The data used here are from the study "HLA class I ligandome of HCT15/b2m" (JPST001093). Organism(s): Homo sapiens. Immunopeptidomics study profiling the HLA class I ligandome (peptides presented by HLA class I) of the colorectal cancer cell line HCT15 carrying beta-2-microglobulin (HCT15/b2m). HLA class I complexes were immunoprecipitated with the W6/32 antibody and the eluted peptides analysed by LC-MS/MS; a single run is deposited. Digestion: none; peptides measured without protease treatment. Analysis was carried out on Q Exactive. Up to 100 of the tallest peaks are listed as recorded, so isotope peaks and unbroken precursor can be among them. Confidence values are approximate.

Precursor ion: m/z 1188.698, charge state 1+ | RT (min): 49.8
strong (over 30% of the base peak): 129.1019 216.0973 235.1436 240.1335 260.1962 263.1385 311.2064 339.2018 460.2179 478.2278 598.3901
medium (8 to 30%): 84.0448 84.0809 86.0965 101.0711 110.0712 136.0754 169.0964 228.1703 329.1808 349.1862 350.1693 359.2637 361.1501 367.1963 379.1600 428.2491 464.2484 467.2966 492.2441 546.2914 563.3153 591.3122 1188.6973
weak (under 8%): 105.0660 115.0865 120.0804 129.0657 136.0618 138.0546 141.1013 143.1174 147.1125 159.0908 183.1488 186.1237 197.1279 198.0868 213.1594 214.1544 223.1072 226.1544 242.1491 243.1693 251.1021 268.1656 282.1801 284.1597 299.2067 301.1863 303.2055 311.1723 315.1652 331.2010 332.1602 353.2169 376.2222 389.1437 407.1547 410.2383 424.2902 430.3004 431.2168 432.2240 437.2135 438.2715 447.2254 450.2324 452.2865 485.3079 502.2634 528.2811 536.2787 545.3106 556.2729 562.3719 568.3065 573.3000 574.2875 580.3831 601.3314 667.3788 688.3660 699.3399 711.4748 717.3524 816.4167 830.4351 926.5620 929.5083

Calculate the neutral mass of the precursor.
1187.691 Da, found by subtracting 1.00728 from the m/z and multiplying the difference by 1.

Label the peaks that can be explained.
y2 260.1962, y3 359.2637, y4 430.3004, y6 598.3901, y7 711.4748, y9 926.5620, b2 263.1385, b3 350.1693, b4 478.2278, b5 591.3122, b6 688.3660, b8 830.4351, b9 929.5083, b5-H2O 573.3000, b5-NH3 574.2875, a2 235.1436, a4 450.2324, a5 563.3153, precursor 1188.6973, int. PAA 240.1335, int. AAV 242.1491, int. IPA 282.1801, int. AVK 299.2067, int. SQI-H2O 311.1723, int. SQI 329.1808, int. QIP 339.2018, int. IPAA 353.2169, int. YSQ-H2O 361.1501, int. YSQ 379.1600, int. QIPA 410.2383, int. PAAVK 467.2966, int. YSQI 492.2441, Q-NH3 immonium 84.0448, K-NH3 immonium 84.0809, L/I immonium 86.0965, Q immonium 101.0711, Y immonium 136.0754

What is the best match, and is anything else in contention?
1. VYSQIPAAVKL: 99%

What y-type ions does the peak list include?
y2, y3, y4, y6, y7 and y9.

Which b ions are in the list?
b2, b3, b4, b5, b6, b8 and b9.

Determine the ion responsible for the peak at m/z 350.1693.
At m/z 350.1693: b3, corresponding to the first 3 residues (VYS), charge 1+.

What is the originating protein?
E3 ubiquitin-protein ligase UBR5 (UBR5, O95071), residues 1809 to 1819.